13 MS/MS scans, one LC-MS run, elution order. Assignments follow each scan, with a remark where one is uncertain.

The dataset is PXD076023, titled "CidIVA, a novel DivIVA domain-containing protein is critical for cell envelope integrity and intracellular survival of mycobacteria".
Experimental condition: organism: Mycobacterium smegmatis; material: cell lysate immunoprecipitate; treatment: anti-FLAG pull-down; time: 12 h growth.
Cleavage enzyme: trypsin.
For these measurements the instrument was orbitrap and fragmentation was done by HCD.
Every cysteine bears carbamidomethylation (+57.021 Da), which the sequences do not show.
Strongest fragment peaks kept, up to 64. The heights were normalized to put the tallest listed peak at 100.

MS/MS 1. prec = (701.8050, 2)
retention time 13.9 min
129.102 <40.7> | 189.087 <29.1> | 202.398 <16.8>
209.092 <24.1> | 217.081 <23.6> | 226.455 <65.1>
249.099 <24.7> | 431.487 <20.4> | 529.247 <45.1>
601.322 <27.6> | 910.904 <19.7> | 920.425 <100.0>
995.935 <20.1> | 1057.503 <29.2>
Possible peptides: {"SEEHGYQYYAR": "90%"}
Modifications: none
Share of listed intensity explained: 47%
Bond coverage: 3 of 10
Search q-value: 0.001
Observed mass: 1401.595 Da
Ion assignments: y7 = 920.43 | y8 = 1057.50 | y8(2+) = 529.25 | b2 = 217.08 | a2 = 189.09

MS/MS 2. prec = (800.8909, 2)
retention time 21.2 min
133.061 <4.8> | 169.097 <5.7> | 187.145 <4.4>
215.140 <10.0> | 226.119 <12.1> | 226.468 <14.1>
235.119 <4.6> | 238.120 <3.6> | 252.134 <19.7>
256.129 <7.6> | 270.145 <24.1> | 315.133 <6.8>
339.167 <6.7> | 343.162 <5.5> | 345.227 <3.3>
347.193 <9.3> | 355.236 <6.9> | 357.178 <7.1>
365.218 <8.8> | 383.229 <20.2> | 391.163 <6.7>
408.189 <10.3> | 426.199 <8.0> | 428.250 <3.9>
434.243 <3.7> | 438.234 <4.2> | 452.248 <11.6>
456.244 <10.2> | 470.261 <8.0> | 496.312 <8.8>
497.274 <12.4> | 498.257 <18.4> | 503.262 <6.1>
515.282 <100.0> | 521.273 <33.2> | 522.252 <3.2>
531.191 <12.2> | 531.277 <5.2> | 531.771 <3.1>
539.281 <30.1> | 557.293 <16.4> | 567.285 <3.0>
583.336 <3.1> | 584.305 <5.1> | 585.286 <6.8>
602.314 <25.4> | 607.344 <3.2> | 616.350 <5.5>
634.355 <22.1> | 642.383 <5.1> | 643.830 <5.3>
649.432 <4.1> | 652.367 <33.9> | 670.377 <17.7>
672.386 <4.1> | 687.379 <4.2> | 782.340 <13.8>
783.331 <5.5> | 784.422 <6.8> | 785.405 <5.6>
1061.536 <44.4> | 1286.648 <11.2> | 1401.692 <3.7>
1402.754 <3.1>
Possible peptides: {"AQDPQPYENNVAVR": "90%"}
Modifications: none
Share of listed intensity explained: 14%
Bond coverage: 5 of 13
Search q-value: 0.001
Observed mass: 1599.767 Da
Ion assignments: y3 = 345.23 | y6 = 672.39 | y9 = 1061.54 | y9(2+) = 531.28 | y11 = 1286.65 | y11(2+) = 643.83 | y12 = 1401.69 | b3 = 315.13 | b7-18 = 782.34 | b7-17 = 783.33

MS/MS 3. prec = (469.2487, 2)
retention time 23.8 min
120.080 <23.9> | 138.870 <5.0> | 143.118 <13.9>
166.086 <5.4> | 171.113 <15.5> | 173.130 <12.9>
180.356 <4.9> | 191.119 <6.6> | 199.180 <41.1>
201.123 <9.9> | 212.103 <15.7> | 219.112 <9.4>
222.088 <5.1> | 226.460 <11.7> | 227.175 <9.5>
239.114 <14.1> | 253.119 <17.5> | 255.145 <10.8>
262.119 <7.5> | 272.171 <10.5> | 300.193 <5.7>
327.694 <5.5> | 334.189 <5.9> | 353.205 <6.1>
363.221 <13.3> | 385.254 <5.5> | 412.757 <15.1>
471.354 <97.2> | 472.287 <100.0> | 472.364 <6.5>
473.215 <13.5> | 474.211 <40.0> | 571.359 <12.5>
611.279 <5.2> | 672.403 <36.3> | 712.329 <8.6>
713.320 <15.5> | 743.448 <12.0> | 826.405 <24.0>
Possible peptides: {"NFFGVTPR": "80%"}
Observed mass: 936.483 Da
Ion assignments: y2 = 272.17 | y4 = 472.29 | b2 = 262.12 | y2-17 = 255.15 | imm F = 120.08

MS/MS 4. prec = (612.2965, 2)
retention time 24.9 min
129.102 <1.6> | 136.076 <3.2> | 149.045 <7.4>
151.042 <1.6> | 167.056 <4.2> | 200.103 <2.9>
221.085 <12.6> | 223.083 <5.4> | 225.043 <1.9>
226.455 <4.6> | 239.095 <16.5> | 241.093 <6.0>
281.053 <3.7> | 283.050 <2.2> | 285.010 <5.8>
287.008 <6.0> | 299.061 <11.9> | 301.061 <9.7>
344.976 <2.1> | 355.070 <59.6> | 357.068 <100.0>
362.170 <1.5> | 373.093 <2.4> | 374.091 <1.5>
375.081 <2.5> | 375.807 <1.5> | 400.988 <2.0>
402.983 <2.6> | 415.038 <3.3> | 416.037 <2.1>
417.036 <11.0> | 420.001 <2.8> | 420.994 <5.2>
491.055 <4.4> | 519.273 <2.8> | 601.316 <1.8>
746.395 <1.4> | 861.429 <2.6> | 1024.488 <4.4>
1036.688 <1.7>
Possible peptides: {"AQYNEVAAAMR": "90%"}
Modifications: none
Share of listed intensity explained: 5%
Bond coverage: 3 of 10
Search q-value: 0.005
Observed mass: 1222.578 Da
Ion assignments: y5 = 519.27 | y8 = 861.43 | y9 = 1024.49 | b2 = 200.10 | y6-17 = 601.32 | imm Y = 136.08

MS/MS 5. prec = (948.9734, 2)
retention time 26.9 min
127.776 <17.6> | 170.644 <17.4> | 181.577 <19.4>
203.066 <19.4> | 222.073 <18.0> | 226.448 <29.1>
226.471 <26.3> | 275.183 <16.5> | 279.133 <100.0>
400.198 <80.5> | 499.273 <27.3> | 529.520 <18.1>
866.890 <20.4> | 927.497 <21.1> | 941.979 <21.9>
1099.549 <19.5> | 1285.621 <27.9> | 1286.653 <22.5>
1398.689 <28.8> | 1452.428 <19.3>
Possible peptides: {"YVHVLADGDIHSSGDLAK": "90%"}
Modifications: none
Share of listed intensity explained: 36%
Bond coverage: 5 of 17
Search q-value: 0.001
Observed mass: 1895.932 Da
Ion assignments: y9 = 927.50 | y11 = 1099.55 | y13 = 1285.62 | y14 = 1398.69 | b3 = 400.20 | b4 = 499.27

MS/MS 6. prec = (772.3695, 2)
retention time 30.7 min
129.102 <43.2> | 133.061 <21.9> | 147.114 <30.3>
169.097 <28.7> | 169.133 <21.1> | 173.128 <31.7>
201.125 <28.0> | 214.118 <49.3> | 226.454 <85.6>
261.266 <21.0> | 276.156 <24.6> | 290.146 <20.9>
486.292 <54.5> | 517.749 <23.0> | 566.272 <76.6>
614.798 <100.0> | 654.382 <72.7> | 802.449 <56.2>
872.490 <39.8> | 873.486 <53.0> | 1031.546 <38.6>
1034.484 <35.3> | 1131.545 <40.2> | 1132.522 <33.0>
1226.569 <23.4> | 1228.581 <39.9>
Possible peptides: {"SIDPPPSIQDSMEK": "90%"}
Modifications: none
Share of listed intensity explained: 43%
Bond coverage: 6 of 13
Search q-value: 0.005
Observed mass: 1542.724 Da
Ion assignments: y1 = 147.11 | y2 = 276.16 | y9 = 1034.48 | y9(2+) = 517.75 | y10 = 1131.55 | y10(2+) = 566.27 | y11 = 1228.58 | y11(2+) = 614.80 | b2 = 201.13 | y1-18 = 129.10 | a2 = 173.13

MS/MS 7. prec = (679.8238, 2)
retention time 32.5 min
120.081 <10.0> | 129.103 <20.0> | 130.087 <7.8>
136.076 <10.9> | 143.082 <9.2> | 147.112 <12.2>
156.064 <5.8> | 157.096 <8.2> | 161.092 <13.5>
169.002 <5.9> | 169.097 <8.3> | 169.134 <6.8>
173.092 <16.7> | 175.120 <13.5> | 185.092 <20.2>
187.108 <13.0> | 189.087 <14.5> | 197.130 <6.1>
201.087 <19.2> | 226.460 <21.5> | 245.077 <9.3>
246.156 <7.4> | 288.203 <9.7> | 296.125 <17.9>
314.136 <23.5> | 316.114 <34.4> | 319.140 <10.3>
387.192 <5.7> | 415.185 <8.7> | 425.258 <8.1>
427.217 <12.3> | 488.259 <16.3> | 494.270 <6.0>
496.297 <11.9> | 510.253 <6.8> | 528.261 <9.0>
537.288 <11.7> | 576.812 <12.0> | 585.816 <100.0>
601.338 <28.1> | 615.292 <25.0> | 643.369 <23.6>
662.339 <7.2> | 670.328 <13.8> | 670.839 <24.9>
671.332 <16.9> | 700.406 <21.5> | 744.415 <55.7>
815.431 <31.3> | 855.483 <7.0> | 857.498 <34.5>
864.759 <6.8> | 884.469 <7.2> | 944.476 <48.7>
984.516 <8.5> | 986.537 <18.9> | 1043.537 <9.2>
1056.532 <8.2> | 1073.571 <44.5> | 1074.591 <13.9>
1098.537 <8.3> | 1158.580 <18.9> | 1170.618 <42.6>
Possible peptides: {"AEDVEDVINQAR": "90%"}
Modifications: none
Share of listed intensity explained: 27%
Bond coverage: 9 of 11
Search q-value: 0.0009
Observed mass: 1357.633 Da
Ion assignments: y1 = 175.12 | y2 = 246.16 | y4 = 488.26 | y5 = 601.34 | y6 = 700.41 | y7 = 815.43 | y8 = 944.48 | y9 = 1043.54 | y10 = 1158.58 | b2 = 201.09 | b3 = 316.11 | b4 = 415.19 | a2 = 173.09 | p-18(2+) = 670.84

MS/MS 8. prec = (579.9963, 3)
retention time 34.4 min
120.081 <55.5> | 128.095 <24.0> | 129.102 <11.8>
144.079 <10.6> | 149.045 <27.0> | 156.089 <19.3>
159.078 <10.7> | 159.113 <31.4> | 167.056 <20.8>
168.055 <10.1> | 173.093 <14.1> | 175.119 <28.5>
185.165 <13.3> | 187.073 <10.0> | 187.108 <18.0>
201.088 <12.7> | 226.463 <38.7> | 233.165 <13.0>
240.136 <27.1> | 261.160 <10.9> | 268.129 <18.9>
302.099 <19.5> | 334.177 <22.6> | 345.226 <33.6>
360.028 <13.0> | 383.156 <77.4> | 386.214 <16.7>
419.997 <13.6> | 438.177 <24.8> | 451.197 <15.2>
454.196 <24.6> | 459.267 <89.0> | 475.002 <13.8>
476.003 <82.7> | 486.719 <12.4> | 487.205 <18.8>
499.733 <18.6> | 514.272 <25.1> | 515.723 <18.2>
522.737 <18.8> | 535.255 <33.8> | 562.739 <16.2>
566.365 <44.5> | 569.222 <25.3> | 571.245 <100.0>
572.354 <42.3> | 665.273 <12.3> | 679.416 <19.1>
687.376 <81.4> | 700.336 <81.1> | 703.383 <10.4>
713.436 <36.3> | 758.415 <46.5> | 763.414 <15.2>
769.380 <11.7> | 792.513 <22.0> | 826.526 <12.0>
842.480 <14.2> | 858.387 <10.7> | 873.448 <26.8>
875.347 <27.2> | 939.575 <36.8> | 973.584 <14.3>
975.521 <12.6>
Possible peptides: {"VIGRPGVIFVGEGAPNR": "99%"}
Modifications: none
Share of listed intensity explained: 17%
Bond coverage: 7 of 16
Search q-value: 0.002
Observed mass: 1736.967 Da
Ion assignments: y1 = 175.12 | y3 = 386.21 | y5 = 514.27 | y7 = 700.34 | y15(2+) = 763.41 | b8 = 792.51 | b9 = 939.58 | a2 = 185.17 | imm F = 120.08

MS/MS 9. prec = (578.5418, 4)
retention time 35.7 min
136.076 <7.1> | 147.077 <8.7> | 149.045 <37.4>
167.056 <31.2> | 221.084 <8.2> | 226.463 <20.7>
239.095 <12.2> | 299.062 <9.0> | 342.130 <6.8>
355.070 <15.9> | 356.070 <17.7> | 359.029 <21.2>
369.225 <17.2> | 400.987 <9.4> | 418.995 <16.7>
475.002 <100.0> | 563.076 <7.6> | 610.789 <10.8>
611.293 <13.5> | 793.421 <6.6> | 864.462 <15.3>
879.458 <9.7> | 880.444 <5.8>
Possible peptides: {"ELHTAIAGAVGAPDEPEFHPPR": "90%"}
Modifications: none
Share of listed intensity explained: 17%
Bond coverage: 5 of 21
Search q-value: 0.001
Observed mass: 2310.138 Da
Ion assignments: y3 = 369.23 | y10(2+) = 610.79 | y17(2+) = 880.44 | b8 = 793.42 | b9 = 864.46 | y10(2+) iso1 = 611.29

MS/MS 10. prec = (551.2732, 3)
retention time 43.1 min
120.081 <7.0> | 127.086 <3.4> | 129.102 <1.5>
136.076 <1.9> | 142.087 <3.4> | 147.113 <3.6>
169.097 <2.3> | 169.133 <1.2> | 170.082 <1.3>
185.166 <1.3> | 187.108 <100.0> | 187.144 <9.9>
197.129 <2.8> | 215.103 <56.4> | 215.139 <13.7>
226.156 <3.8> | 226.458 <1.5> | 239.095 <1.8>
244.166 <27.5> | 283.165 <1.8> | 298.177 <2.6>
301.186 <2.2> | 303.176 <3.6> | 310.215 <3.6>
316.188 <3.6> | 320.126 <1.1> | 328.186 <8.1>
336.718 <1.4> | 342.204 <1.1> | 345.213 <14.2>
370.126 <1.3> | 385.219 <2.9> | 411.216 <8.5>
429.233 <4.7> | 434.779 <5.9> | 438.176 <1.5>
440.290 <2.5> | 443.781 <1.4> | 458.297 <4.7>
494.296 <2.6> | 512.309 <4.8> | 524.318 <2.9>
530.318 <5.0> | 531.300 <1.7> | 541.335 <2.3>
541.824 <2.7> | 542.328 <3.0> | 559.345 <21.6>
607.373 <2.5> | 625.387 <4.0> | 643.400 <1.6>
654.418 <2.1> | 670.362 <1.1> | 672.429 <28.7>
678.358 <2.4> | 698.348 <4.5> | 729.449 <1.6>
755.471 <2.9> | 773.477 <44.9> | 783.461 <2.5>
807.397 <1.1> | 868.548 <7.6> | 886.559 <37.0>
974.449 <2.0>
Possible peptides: {"RLDPSEFEFLDQR": "90%"}
Modifications: none
Share of listed intensity explained: 5%
Bond coverage: 5 of 12
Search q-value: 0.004
Observed mass: 1650.798 Da
Ion assignments: y2 = 303.18 | y5 = 678.36 | y6 = 807.40 | b3 = 385.22 | b6 = 698.35 | b8 = 974.45 | b2-17(2+) = 127.09 | imm F = 120.08
Another precursor seems to contribute: DVLTITLTPK, charge 2, m/z 550.83; its peaks: y1 = 147.11 | b2 = 215.10 | y2 = 244.17 | b3 = 328.19 | y3 = 345.21 | b4 = 429.23 | y4 = 458.30 | y5 = 559.35 | y6 = 672.43 | y7 = 773.48 | y8 = 886.56

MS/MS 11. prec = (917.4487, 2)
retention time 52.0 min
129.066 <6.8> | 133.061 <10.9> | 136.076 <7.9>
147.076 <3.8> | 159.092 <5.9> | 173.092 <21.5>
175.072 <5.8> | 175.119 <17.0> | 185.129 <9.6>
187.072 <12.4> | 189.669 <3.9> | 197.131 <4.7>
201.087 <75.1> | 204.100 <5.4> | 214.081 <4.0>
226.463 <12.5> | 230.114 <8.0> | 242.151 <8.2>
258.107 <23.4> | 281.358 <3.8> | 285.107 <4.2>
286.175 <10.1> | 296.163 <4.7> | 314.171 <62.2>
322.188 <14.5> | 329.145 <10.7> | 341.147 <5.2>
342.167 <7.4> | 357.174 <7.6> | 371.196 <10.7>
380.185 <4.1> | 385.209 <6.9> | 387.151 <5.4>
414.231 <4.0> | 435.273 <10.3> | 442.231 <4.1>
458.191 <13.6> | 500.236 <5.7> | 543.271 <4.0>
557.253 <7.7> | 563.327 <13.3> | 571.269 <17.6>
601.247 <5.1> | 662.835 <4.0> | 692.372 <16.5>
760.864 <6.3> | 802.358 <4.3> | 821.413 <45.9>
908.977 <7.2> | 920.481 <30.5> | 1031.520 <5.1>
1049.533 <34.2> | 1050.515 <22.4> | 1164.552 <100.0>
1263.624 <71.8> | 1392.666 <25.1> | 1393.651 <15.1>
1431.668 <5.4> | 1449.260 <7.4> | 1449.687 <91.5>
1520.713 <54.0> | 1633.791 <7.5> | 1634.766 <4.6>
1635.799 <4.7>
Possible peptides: {"AEIAGEVDEVEEQLFR": "99%"}
Modifications: none
Share of listed intensity explained: 81%
Bond coverage: 14 of 15
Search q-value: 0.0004
Observed mass: 1832.883 Da
Ion assignments: y1 = 175.12 | y2 = 322.19 | y3 = 435.27 | y4 = 563.33 | y5 = 692.37 | y6 = 821.41 | y7 = 920.48 | y8 = 1049.53 | y9 = 1164.55 | y10 = 1263.62 | y11 = 1392.67 | y12 = 1449.69 | y13 = 1520.71 | y13(2+) = 760.86 | y14 = 1633.79 | b2 = 201.09 | b3 = 314.17 | b4 = 385.21 | b5 = 442.23 | b6 = 571.27 | y8-18 = 1031.52 | y12-18 = 1431.67 | b3-18 = 296.16 | a2 = 173.09 | a3 = 286.18 | AG internal = 129.07 | IA internal = 185.13 | GE internal = 187.07 | EQ-28 internal = 230.11 | QL internal = 242.15 | EQ internal = 258.11 | AGEV internal = 357.17 | EQL internal = 371.20 | EEQ internal = 387.15 | EEQL internal = 500.24

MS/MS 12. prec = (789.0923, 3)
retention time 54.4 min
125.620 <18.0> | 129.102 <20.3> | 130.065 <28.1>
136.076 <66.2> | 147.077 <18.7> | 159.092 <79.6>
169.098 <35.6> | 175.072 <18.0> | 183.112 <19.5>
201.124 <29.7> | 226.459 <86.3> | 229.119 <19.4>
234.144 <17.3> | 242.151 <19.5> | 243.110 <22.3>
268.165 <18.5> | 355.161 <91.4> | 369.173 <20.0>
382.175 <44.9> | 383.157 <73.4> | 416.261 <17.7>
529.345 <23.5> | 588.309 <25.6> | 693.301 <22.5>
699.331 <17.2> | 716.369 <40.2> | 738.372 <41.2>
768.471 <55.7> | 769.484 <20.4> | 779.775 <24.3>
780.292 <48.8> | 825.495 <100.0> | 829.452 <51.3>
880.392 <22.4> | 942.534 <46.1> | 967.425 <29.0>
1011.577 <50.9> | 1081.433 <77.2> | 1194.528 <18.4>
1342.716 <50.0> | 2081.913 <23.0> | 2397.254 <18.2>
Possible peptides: {"EVGGGAPVAIATPAYWGPAALGALR": "90%"}
Modifications: none
Share of listed intensity explained: 41%
Bond coverage: 8 of 24
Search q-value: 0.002
Observed mass: 2364.255 Da
Ion assignments: y4 = 416.26 | y5 = 529.35 | y8 = 768.47 | y9 = 825.50 | y10 = 1011.58 | y13 = 1342.72 | b2 = 229.12 | b9 = 738.37 | b5-18 = 382.18 | a2 = 201.12 | ALG internal = 242.15 | GGGA internal = 243.11 | APV internal = 268.17 | imm Y = 136.08 | imm W = 159.09

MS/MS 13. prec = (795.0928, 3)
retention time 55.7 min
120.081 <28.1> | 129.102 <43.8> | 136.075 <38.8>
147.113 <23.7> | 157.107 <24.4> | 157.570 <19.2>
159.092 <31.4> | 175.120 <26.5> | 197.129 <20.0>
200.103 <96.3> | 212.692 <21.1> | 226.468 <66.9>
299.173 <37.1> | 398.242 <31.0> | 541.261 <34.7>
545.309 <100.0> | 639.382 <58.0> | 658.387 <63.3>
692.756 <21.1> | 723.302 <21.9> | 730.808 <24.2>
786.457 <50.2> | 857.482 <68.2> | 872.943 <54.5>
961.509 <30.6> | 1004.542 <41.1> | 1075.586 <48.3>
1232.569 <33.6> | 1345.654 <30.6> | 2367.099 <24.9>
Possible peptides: {"AQVVAGLPGGTLDEAFAQIGELAR": "90%"}
Modifications: none
Share of listed intensity explained: 63%
Bond coverage: 11 of 23
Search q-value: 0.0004
Observed mass: 2382.257 Da
Ion assignments: y1 = 175.12 | y5 = 545.31 | y6 = 658.39 | y7 = 786.46 | y8 = 857.48 | y9 = 1004.54 | y10 = 1075.59 | y17(2+) = 872.94 | b2 = 200.10 | b3 = 299.17 | b4 = 398.24 | b7 = 639.38 | y1-18 = 157.11 | PGGTLD internal = 541.26 | imm F = 120.08